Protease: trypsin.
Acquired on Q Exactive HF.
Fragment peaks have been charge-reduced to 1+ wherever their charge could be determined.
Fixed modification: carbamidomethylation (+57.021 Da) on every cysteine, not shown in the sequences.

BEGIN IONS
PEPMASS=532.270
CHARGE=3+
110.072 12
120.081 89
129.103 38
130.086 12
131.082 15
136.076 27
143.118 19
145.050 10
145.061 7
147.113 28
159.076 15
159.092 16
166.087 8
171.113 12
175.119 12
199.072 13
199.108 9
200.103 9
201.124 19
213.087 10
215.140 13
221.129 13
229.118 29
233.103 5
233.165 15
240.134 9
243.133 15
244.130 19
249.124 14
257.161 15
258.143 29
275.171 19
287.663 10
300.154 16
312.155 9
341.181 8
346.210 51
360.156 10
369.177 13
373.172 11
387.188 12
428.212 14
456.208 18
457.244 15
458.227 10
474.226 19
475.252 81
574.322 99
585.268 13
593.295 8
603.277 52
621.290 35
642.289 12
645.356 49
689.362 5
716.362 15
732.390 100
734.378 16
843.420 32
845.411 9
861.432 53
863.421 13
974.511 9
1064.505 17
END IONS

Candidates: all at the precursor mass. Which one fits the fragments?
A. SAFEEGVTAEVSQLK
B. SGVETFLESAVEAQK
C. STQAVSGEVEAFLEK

B (SGVETFLESAVEAQK). Matched b and y ions by option: 2 for A, 17 for B and 1 for C.

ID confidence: 99%
Interpreted peaks: 732.390 -> y7, 574.322 -> y5, 120.081 -> imm F, 475.252 -> y4, 861.432 -> y8, 603.277 -> b6-H2O, 346.210 -> y3, 645.356 -> y6, 129.103 -> y1-H2O, 621.290 -> b6, 843.420 -> y8-H2O, 258.143 -> y2-NH3, 229.118 -> internal-VE, 147.113 -> y1, 143.118 -> internal-AV-CO, 275.171 -> y2, 474.226 -> b5, 244.130 -> b3, 201.124 -> internal-VE-CO, 456.208 -> b5-H2O, 734.378 -> b7, 300.154 -> internal-AVE, 457.244 -> y4-H2O, 243.133 -> internal-LE, 159.076 -> internal-SA, 716.362 -> b7-H2O, 131.082 -> internal-SA-CO, 257.161 -> y2-H2O, 249.124 -> internal-TF, 428.212 -> internal-VEAQ, 215.140 -> internal-LE-CO, 221.129 -> internal-TF-CO, 863.421 -> b8, 171.113 -> internal-AV, 130.086 -> y1-NH3, 387.188 -> internal-GVET, 373.172 -> b4, 287.663 -> y5 2+, 458.227 -> y4-NH3, 845.411 -> b8-H2O, 200.103 -> internal-AQ, 974.511 -> y9, 593.295 -> a6, 145.061 -> b2